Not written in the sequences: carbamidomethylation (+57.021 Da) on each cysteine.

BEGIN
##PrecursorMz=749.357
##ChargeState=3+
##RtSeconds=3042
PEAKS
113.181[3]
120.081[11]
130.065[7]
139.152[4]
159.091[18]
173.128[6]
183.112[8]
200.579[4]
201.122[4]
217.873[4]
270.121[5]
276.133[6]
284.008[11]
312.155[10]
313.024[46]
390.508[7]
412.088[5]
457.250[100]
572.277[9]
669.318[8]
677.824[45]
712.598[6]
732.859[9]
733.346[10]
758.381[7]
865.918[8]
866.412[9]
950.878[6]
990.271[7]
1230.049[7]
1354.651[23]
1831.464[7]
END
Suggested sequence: ISEWTFQPFTNHSVDGPQR
Match probability: 90%
Modifications: none
Formula: C101H144N28O31
Intensity explained: 67%
Protein match: Protein SSUH2 homolog (SSUH2, Q9Y2M2)
Residues: 124-142
Protein's organism: Homo sapiens
Precursor neutral mass: 2245.049 Da
Explained peaks: immonium F at 120.081, immonium W at 159.091, a_2 at 173.128, b_2-H2O at 183.112, b_2 at 201.122, int. FQ at 276.133, b_3-H2O at 312.155, y_4 at 457.250, y_5 at 572.277, y_12-NH3^2 at 669.318, y_12^2 at 677.824, y_13-H2O^2 at 732.859, y_13-NH3^2 at 733.346, y_7 at 758.381, y_15^2 at 865.918, y_12 at 1354.651

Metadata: The sample was obtained from Homo sapiens. The proteins had been digested by trypsin. Method used for fragmentation: HCD.